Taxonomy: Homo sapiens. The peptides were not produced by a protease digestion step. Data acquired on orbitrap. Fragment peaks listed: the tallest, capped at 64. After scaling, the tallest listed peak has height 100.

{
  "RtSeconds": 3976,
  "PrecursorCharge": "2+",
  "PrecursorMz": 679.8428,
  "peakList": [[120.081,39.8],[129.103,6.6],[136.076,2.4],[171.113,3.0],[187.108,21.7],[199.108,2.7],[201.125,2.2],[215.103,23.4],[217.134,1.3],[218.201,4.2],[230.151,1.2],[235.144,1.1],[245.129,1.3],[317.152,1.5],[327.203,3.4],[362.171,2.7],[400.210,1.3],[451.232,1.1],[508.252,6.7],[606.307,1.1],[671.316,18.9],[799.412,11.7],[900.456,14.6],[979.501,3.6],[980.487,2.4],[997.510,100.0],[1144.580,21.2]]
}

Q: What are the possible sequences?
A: DVFPTKYGREF
Estimated probability: 0.99
Other possibilities: none in contention

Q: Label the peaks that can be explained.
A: 997.510 (y8), 120.081 (imm(F)), 215.103 (b2), 187.108 (a2), 1144.580 (y9), 671.316 (y5), 900.456 (y7), 799.412 (y6), 508.252 (y4), 979.501 (y8-H2O), 327.203 (int. PTK), 171.113 (int. PT-CO), 362.171 (b3), 199.108 (int. PT), 980.487 (y8-NH3), 136.076 (imm(Y)), 245.129 (int. FP), 217.134 (int. FP-CO), 400.210 (y6++), 230.151 (int. TK), 451.232 (y3)

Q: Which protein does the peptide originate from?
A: MOB kinase activator 2 (MOB2, Q70IA6), residues 126 to 136.